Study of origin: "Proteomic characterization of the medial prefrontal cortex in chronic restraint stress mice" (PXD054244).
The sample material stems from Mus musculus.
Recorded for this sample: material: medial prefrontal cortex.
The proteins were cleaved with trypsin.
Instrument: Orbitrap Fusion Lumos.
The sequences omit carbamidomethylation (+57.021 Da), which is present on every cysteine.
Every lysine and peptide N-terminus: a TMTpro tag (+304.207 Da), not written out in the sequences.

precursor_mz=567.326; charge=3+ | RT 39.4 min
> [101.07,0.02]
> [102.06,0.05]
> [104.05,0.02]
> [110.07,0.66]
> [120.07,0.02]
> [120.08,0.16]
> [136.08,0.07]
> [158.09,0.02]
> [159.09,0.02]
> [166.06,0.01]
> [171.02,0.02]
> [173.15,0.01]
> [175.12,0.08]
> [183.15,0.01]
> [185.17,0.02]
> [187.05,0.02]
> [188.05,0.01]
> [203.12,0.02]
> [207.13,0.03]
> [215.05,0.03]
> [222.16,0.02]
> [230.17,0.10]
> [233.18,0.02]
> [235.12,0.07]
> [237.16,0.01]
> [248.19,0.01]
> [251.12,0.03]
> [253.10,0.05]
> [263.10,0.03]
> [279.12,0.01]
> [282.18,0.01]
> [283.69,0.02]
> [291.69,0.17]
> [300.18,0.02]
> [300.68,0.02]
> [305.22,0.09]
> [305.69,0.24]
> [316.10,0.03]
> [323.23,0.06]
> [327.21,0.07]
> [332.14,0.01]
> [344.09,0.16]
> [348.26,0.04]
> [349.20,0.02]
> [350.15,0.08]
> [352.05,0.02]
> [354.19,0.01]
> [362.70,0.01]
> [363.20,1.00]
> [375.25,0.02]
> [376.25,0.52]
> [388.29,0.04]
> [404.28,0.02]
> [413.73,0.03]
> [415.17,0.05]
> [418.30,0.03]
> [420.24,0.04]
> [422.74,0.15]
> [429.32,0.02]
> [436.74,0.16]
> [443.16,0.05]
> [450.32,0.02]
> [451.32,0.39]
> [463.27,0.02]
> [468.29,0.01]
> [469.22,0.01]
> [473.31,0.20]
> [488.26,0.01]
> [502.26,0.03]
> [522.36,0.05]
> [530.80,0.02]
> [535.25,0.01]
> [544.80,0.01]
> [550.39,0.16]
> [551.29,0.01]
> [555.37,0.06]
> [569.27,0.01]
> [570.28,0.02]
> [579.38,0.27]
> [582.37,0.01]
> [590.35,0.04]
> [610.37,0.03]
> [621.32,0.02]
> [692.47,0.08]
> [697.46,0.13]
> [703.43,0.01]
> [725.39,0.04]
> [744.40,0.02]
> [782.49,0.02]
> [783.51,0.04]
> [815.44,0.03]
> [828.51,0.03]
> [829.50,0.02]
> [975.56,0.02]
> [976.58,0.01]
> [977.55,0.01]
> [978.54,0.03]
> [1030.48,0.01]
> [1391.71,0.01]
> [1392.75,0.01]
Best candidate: APHDFMFVK, near certain
PTMs: only the fixed ones
Chemical formula: C68[13C]14H124N14[15N]4O18S
Theoretical neutral mass: 1698.9413 Da
Bond coverage: 8 of 8
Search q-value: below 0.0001
Protein: Dipeptidyl peptidase 8 (Dpp8, Q80YA7)
Location: 73-81
Organism: Mus musculus
Neutral mass: 1698.956 Da
Stretches of unproven order: none
Marked peaks: 104.05 imm M, 110.07 imm H, 120.08 imm F, 207.13 internal PH-CO, 235.12 internal PH, 251.12 internal FM-CO, 253.10 internal HD, 263.10 internal DF, 279.12 internal FM, 305.22 whole tag, 305.69 b3++, 348.26 a1, 350.15 internal PHD, 354.19 b4-H2O++, 363.20 b4++, 376.25 b1, 436.74 b5++, 451.32 y1, 473.31 b2, 502.26 b6++, 550.39 y2, 582.37 a3, 610.37 b3, 697.46 y3, 725.39 b4, 828.51 y4, 975.56 y5